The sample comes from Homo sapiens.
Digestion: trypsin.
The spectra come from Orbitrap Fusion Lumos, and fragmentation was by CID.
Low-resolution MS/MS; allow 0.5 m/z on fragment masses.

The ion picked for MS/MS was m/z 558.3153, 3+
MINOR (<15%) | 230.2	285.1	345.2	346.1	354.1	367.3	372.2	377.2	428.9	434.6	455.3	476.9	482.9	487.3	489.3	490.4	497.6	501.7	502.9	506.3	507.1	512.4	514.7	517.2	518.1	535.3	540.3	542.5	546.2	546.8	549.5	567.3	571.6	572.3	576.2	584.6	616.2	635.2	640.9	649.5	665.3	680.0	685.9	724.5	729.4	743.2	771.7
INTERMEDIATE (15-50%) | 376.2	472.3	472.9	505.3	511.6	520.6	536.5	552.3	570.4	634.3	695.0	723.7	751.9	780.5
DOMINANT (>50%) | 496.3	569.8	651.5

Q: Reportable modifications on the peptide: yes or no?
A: Yes, it is modified: a TMT 6/10/11-plex tag on K7 and a TMT 6/10/11-plex tag on K10.

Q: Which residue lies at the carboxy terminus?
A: K = lysine.

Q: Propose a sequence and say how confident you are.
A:
  IGNSYFK(tmt)EEK(tmt), probability 0.99

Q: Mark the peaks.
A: 285.1 (b3), 354.1 (b4-H2O), 372.2 (b4), 376.2 (y1), 377.2 (y1 13C), 496.3 (y4++), 501.7 (y8+++), 505.3 (y2), 506.3 (y2 13C), 517.2 (b5-H2O), 520.6 (b7++), 535.3 (b5), 552.3 (precursor-H2O+++), 569.8 (y5++), 634.3 (y3), 635.2 (y3 13C), 649.5 (b9++), 651.5 (y6++), 695.0 (y7++), 751.9 (y8++), 780.5 (y9++)

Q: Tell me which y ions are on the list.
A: y1, y2, y3, y4, y5, y6, y7, y8 and y9.

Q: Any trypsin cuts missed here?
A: Missed after K7; count 1.